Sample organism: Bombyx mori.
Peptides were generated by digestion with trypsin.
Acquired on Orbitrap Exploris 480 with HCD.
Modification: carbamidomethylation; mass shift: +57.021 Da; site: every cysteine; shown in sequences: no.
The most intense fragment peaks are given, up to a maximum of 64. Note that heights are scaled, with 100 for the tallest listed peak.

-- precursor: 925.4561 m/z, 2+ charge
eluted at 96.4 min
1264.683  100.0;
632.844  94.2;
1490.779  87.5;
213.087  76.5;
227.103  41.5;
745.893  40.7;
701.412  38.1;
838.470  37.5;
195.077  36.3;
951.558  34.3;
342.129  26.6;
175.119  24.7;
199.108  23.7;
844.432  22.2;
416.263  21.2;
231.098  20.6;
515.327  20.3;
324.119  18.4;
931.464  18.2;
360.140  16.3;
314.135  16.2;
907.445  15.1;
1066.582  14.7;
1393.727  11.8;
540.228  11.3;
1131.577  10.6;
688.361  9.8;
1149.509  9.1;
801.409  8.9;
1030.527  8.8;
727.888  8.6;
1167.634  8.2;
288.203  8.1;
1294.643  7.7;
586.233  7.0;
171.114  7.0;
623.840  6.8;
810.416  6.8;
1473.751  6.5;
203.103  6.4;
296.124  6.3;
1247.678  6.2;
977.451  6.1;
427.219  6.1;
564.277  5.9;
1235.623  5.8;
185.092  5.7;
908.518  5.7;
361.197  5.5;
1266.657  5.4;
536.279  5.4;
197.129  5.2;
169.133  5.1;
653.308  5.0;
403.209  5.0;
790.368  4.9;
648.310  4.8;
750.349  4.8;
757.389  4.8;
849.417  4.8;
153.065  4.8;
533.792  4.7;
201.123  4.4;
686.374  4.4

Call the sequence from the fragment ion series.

With m/z 925.4561 and charge 2+, the precursor has a neutral mass of 1848.898 Da.

From the C-terminus, the y series, with water plus one proton (19.018) as its origin:
y1 175.119: +156.101 = R
y2 288.203: +113.084 = L/I
y3 416.263: +128.060 = Q
y4 515.327: +99.064 = V
y5 701.412: +186.085 = W
y6 838.470: +137.058 = H
y7 951.558: +113.088 = L/I
y8 1066.582: +115.024 = D
y9 1167.634: +101.052 = T
y10 1264.683: +97.049 = P
y11 1393.727: +129.044 = E
y12 1490.779: +97.052 = P
How far from the last y ion to MH+? 359.13 = a gap, not read here

b ladder (N-terminus first), start = proton (1.007):
b2 231.098: +230.091 = possibly E + T, or M + V (order not shown)
b3 360.140: +129.042 = E
b5 586.233: +226.093 = possibly E + P (order not shown)
b 1149.509: +563.276 = a gap, not read here

Sequence with mass gaps: <gap 230.091>EPEPTDLHWVQLR. Mass does not tell L from I, so L stands for either.

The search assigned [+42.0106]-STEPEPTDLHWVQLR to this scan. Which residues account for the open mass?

230.091: [+42.0106]-ST, 230.090 by calculation
Total: 1848.901 Da calculated, 1848.898 Da from the precursor.

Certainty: 0.99
Labelled peaks: 171.114 -> int. PT-CO; 175.119 -> y1; 199.108 -> int. PT; 203.103 -> a2; 213.087 -> b2-H2O; 227.103 -> int. EP; 231.098 -> b2; 288.203 -> y2; 296.124 -> int. PTD-H2O; 314.135 -> int. PTD; 342.129 -> b3-H2O; 360.140 -> b3; 416.263 -> y3; 427.219 -> int. PTDL; 515.327 -> y4; 533.792 -> y8^2; 540.228 -> int. PEPTD; 564.277 -> int. PTDLH; 586.233 -> b5; 623.840 -> y10-H2O^2; 632.844 -> y10^2; 688.361 -> y11-H2O^2; 701.412 -> y5; 745.893 -> y12^2; 801.409 -> y13-H2O^2; 810.416 -> y13^2; 838.470 -> y6; 951.558 -> y7; 1066.582 -> y8; 1149.509 -> b10; 1167.634 -> y9; 1264.683 -> y10; 1393.727 -> y11; 1473.751 -> y12-NH3; 1490.779 -> y12